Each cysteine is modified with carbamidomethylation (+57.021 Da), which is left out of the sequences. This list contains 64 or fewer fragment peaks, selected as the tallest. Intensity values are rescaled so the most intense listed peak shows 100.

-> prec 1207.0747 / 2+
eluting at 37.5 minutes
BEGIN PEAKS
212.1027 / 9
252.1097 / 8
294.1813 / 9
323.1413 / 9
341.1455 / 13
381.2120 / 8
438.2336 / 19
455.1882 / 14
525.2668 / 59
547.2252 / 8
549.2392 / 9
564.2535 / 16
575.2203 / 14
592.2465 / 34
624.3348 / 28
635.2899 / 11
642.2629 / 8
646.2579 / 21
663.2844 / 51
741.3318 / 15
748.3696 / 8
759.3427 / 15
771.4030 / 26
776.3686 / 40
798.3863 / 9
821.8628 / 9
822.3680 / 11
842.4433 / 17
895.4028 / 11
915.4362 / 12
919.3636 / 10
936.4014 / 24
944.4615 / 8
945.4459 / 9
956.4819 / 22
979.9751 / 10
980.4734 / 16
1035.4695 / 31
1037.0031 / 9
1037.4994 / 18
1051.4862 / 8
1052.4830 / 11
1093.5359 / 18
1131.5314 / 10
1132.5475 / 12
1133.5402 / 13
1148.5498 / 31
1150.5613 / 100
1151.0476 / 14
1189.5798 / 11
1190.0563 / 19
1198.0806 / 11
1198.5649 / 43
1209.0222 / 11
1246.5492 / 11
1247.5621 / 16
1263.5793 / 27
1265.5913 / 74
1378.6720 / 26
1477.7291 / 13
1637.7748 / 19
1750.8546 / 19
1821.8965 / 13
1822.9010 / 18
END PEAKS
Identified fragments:
212.1027 → b2
252.1097 → internal NH
294.1813 → y2
341.1455 → b3
381.2120 → y3
438.2336 → y4
455.1882 → b4
525.2668 → y5
549.2392 → internal PENHA
564.2535 → a5
575.2203 → b5-NH3
592.2465 → b5
624.3348 → y6
635.2899 → a6
646.2579 → b6-NH3
663.2844 → b6
748.3696 → a7
759.3427 → b7-NH3
771.4030 → y7
776.3686 → b7
842.4433 → y8
895.4028 → b16^2
919.3636 → b8-NH3
936.4014 → b8
956.4819 → y9
979.9751 → y18^2
980.4734 → y18^2 M+1
1035.4695 → b9
1037.0031 → y19^2
1037.4994 → y19^2 M+1
1051.4862 → b20-H2O^2
1093.5359 → y10
1131.5314 → b10-NH3
1132.5475 → y11-H2O
1133.5402 → y11-NH3
1148.5498 → b10
1150.5613 → y11
1198.5649 → prec-NH3^2
1246.5492 → b11-NH3
1247.5621 → b11-NH3 M+1
1263.5793 → b11
1265.5913 → y12
1378.6720 → y13
1477.7291 → y14
1637.7748 → y15
1750.8546 → y16
1821.8965 → y17
1822.9010 → y17 M+1
Possible identities:
#1 NPENHALCVLN(+0.98)GHNAFVSGSFK 0.99
Modified residues: deamidation on N11 | Molecular formula: C105H157N31O33S | Monoisotopic mass: 2412.1281 Da | Error: +2.8 ppm | From protein: General transcription factor 3C polypeptide 3 (GTF3C3, Q9Y5Q9) | Position in protein: 729-750 | Residues whose order the peaks leave open: N1-P2, F21-K22

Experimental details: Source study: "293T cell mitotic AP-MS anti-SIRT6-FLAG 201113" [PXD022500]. organism=Homo sapiens. The study asks how SIRT6 and the anaphase-promoting complex (APC/C) regulate each other during mitosis. HEK293T cells stably expressing FLAG-tagged SIRT6 or an empty vector were arrested in mitosis with paclitaxel, and anti-FLAG immunoprecipitates were analysed by affinity purification mass spectrometry to find SIRT6 interaction partners. Conditions of this sample: strain: HEK293T; material: cells; treatment: paclitaxel (mitotic arrest); time: mitosis; medium: DMEM with 10% fetal bovine serum; extract: anti-FLAG immunoprecipitation, in-gel digest. For digestion, trypsin was used. Fragmentation was carried out by HCD, with Q Exactive HF as the instrument.